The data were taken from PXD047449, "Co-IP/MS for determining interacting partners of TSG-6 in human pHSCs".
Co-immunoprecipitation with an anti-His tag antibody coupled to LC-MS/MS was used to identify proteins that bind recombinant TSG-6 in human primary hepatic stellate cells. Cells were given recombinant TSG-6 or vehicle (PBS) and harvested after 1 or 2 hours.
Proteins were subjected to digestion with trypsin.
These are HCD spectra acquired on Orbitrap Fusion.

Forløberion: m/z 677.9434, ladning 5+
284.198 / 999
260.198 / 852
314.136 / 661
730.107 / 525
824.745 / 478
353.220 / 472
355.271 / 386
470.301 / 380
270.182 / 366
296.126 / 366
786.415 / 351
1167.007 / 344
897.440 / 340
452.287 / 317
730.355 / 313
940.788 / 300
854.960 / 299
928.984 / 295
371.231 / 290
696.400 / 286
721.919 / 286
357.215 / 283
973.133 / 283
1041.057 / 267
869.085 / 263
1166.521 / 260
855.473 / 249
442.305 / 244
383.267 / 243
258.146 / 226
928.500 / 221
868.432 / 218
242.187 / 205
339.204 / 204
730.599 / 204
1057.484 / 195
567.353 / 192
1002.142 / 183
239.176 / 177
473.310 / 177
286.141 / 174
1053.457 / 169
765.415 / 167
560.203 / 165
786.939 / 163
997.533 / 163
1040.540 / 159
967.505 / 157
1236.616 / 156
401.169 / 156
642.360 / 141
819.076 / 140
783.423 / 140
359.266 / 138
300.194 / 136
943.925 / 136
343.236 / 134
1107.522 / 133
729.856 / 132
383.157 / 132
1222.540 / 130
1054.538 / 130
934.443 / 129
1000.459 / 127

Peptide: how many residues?
Length: 29 residues.

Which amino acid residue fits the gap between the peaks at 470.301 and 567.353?
Subtraction gives 97.052, which matches the residue mass of proline (P) (97.053).

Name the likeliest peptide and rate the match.
LGLVSPESMDNYSHFHELRVTEEEINVLK
Posterior probability: 99%

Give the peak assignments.
284.198 is b3+; 260.198 is y2+; 314.136 is int. SPE; 824.745 is y20+++; 355.271 is a4+; 470.301 is b5+; 270.182 is int. GLV; 296.126 is int. SPE-H2O; 786.415 is y19+++; 897.440 is y22+++; 452.287 is b5-H2O+; 854.960 is y14++; 696.400 is b7+; 721.919 is y12++; 357.215 is int. GLVS; 442.305 is a5+; 383.267 is b4+; 928.500 is y15++; 868.432 is y21+++; 242.187 is y2-H2O+; 567.353 is b6+; 473.310 is y4+; 765.415 is b8-H2O+; 560.203 is int. PESMD; 1040.540 is y17++; 1236.616 is y20++; 401.169 is int. SPES; 783.423 is b8+; 359.266 is y3+; 300.194 is int. LVS

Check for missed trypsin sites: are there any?
Missed cleavages: 1; C-terminal to R19.